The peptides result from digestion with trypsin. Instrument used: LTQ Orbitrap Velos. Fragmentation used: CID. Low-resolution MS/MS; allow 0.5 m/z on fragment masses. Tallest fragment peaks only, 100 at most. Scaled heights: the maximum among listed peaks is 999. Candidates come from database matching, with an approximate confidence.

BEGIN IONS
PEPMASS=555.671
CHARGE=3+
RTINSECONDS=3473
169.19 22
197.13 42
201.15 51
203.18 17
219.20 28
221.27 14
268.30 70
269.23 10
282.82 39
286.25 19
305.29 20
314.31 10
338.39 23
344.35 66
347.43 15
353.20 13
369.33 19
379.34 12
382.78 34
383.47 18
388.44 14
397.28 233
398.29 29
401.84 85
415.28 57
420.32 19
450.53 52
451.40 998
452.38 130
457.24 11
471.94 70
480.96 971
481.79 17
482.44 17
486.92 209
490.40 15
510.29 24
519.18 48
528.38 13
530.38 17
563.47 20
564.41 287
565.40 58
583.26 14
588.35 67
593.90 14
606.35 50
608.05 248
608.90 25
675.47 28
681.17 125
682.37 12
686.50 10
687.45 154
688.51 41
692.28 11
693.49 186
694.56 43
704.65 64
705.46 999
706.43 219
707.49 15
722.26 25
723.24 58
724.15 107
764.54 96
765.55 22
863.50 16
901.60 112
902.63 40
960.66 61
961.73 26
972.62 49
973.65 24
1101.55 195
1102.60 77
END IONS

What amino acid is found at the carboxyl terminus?
The residue is lysine (K).

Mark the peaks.
451.40,y1 +K(+304.21)
564.41,y2 +I
282.82,y2^2
693.49,y3 +E
764.54,y4 +A
382.78,y4^2
960.66,y6 +PV
480.96,y6^2
606.35,b3 +(+304.21)-DVS
705.46,b4 +V
401.84,b5^2 +P
901.60,b6 +V
972.62,b7 +A
486.92,b7^2
1101.55,b8 +E
608.05,b9^2 +I
675.47,y3-H2O
471.94,y6-H2O^2
588.35,b3-H2O
687.45,b4-H2O
452.38,y1 iso1
565.40,y2 iso1
688.51,b4-H2O iso1
694.56,y3 iso1
706.43,b4 iso1
765.55,y4 iso1
902.63,b6 iso1
961.73,y6 iso1
973.65,b7 iso1
1102.60,b8 iso1

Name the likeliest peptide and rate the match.
(+304.21)-DVSVPVAEIK(+304.21), 99%

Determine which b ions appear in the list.
b3, b4, b5, b6, b7, b8 and b9.